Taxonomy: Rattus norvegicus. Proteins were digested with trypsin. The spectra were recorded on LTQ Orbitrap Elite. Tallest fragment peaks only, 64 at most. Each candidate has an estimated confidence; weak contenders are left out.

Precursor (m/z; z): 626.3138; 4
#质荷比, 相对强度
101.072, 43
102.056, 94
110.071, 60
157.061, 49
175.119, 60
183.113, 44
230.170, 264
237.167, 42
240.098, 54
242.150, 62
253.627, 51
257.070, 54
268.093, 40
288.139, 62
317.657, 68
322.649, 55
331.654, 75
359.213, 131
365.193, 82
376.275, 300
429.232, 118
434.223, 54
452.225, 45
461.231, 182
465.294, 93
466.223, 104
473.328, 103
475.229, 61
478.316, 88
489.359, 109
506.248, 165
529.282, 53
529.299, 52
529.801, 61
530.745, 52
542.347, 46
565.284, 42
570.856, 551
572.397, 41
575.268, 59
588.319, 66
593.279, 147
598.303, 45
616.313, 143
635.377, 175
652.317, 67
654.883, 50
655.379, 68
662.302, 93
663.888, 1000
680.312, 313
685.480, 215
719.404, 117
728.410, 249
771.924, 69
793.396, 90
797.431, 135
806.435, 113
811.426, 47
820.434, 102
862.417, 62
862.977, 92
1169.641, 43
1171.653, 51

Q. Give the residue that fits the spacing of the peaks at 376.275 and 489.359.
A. The observed gap, 113.084, agrees with the residue mass of leucine or isoleucine (L/I), 113.084.

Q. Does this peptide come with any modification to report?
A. Yes, list a TMT 6/10/11-plex tag on the N-terminus, oxidation on M2, phosphorylation on S6 and a TMT 6/10/11-plex tag on K18.

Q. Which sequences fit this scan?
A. [+229.1629]-EM[+15.9949]SSLS[+79.9663]SEGEGQNRPVLK[+229.1629] - 0.90; else [+229.1629]-EM[+15.9949]SSLSS[+79.9663]EGEGQNRPVLK[+229.1629] - 0.10

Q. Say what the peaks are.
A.
101.072 → Q immonium
102.056 → E immonium
230.170 → whole tag
359.213 → b1
376.275 → y1
478.316 → y6^2
489.359 → y2
506.248 → b2
529.282 → b3-64
542.347 → y7^2
565.284 → a3
570.856 → y8^2
575.268 → b3-18
593.279 → b3
616.313 → b4-64
635.377 → y9^2
652.317 → a4
654.883 → y10-18^2
655.379 → y10-17^2
662.302 → b4-18
663.888 → y10^2
680.312 → b4
685.480 → y4
719.404 → y11-18^2
728.410 → y11^2
771.924 → y12^2
793.396 → b5
806.435 → y13-98^2
862.417 → b6-98
862.977 → y14-98^2

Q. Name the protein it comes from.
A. ATP-binding cassette sub-family C member 3 (Abcc3, O88563), residues 900 to 917.

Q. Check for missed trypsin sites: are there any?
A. Zero missed sites.